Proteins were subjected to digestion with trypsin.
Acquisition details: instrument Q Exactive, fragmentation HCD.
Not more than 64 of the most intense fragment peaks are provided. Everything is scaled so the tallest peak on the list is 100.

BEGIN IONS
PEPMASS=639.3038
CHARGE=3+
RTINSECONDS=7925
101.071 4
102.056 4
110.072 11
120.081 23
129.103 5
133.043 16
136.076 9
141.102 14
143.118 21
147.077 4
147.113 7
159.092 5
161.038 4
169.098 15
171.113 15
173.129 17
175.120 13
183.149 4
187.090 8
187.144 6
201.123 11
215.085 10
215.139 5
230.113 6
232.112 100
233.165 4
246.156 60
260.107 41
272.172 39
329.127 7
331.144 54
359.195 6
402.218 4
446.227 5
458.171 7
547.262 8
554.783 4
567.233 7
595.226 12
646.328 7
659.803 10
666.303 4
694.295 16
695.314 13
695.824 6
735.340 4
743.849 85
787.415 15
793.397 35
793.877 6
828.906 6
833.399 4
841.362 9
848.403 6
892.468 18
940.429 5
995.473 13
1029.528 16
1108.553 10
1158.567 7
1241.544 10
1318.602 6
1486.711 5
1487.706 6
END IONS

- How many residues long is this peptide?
  It has 16 residues.

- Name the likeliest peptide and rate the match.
  C[Carbamidomethyl]VAVPAC[Carbamidomethyl]EHVFVWDAR (0.99)

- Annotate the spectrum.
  {"a2+": 232.112, "y12++": 743.849, "y2+": 246.156, "b3+": 331.144, "b2+": 260.107, "y6+": 793.397, "immonium F": 120.081, "internal VA-CO": 143.118, "y7+": 892.468, "y8+": 1029.528, "a1+": 133.043, "internal PAC[Carbamidomethyl]EHV": 694.295, "internal VA": 171.113, "internal PA": 169.098, "internal PA-CO": 141.102, "y1+": 175.120, "internal PAC[Carbamidomethyl]EH": 595.226, "immonium H": 110.072, "y10++": 659.803, "y4+": 547.262, "y5+": 646.328, "internal PAC[Carbamidomethyl]": 329.127, "internal PAC[Carbamidomethyl]E": 458.171, "y9+": 1158.567, "y14++": 828.906, "y10+": 1318.602, "immonium W": 159.092, "immonium E": 102.056, "y12-NH3++": 735.340}

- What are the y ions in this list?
  y1, y2, y4, y5, y6, y7, y8, y9, y10, y12 and y14.

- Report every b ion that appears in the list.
  b2 and b3.